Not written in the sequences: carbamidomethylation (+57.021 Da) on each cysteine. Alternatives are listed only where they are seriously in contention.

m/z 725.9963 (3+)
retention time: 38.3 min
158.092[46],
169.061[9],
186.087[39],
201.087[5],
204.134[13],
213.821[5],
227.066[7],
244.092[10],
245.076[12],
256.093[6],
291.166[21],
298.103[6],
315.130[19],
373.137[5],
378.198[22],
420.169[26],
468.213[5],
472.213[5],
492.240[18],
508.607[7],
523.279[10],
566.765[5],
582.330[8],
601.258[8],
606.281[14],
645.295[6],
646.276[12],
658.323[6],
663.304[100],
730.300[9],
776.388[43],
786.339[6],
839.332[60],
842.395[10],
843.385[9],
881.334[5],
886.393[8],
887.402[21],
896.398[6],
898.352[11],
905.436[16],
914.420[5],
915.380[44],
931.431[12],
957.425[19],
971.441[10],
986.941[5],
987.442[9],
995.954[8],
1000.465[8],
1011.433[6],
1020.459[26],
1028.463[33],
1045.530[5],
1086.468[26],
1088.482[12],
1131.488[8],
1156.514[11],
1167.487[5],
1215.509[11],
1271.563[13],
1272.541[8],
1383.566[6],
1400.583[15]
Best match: NAEAERDELQDEIGNNSSGK - firm, 99%
Calculated monoisotopic mass: 2174.9676 Da | Error: -0.2 ppm | Bonds covered: 14 of 19 | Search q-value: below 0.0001 | Stretches of unproven order: N1-A2, A4-D7, G19-K20
Fragment annotation: 663.304 = y7 | 158.092 = a2 | 915.380 = b8 | 776.388 = y8 | 186.087 = b2 | 1028.463 = b9 | 1020.459 = y10 | 378.198 = y4 | 291.166 = y3 | 887.402 = y16-NH3(2+) | 315.130 = b3 | 492.240 = y5 | 905.436 = y9 | 1400.583 = b12 | 606.281 = y6 | 204.134 = y2 | 245.076 = internal-DE | 931.431 = y17(2+) | 646.276 = y7-NH3 | 1156.514 = b10 | 898.352 = b8-NH3 | 244.092 = internal-QD | 169.061 = b2-NH3 | 987.442 = y18-NH3(2+) | 1000.465 = a9 | 995.954 = y18(2+) | 1131.488 = y11-NH3 | 227.066 = internal-DE-H2O | 786.339 = b7 | 1383.566 = b12-NH3 | 1011.433 = b9-NH3 | 298.103 = b3-NH3 | 645.295 = y7-H2O | 373.137 = internal-QDE | 472.213 = internal-AERD | 201.087 = internal-AE

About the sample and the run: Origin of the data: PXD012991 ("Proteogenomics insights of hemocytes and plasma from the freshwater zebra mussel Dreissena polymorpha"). In terms of species, the sample is from Dreissena polymorpha. Proteins were proteolysed with trypsin. Data acquired on Q Exactive.